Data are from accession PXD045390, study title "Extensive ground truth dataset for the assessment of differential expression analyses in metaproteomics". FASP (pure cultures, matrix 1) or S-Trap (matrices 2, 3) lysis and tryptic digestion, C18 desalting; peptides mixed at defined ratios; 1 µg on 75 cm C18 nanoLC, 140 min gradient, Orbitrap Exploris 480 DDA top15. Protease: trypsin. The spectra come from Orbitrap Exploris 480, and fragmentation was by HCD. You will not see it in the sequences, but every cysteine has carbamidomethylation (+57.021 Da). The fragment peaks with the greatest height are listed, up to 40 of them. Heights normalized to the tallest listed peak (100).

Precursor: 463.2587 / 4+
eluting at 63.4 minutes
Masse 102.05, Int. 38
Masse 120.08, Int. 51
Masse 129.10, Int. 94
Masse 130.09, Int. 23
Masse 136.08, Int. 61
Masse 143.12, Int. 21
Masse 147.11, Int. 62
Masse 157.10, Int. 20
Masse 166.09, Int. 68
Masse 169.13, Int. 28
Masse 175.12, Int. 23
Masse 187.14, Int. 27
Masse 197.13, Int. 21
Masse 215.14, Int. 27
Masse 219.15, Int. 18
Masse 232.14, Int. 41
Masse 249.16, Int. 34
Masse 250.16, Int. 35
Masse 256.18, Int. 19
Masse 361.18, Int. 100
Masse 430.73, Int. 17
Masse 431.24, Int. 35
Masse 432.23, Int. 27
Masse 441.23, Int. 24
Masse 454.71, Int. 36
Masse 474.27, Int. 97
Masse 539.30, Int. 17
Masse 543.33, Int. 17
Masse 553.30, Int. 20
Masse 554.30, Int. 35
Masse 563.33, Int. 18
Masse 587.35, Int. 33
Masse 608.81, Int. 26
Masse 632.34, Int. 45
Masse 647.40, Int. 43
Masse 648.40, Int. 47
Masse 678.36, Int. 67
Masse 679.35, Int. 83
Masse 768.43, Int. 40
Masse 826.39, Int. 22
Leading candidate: VRPGEKVPVDGELLEGR
Assignment confidence: 90%
Competing matches: -
Elemental formula: C80H136N24O26 | Calculated mass: 1849.0058 Da | Precursor mass error: -0.0 ppm | Matched intensity: 29% | Bonds covered: 6 of 16 | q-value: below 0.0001 | Residues the ladder does not order: V1-R2, P3-E12
Ion assignments: 102.05 = immonium E, 120.08 = b2-NH3²⁺, 175.12 = y1, 232.14 = y2, 256.18 = b2, 361.18 = y3, 474.27 = y4, 587.35 = y5, 632.34 = b12²⁺